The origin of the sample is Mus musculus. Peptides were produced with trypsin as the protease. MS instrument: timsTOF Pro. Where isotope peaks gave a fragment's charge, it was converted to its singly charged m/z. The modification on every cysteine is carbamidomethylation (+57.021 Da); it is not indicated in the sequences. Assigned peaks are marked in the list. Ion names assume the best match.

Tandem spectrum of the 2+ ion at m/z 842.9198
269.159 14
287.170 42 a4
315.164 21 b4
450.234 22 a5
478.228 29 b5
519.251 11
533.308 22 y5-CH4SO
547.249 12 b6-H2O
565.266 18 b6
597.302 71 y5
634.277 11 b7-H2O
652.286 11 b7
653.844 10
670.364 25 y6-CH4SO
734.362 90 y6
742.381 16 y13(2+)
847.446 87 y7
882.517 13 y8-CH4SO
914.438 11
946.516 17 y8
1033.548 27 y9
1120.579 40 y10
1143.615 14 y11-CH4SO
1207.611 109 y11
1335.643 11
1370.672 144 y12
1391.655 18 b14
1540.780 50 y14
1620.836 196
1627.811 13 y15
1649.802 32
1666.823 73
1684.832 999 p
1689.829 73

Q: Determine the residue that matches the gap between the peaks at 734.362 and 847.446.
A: For a gap of 113.084, the match is leucine or isoleucine (L/I), with residue mass 113.084.

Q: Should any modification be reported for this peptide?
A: Yes, the peptide is modified: oxidation on M13.

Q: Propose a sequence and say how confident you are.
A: GSGIYSSSVLHGM[Oxidation]VFK - very strong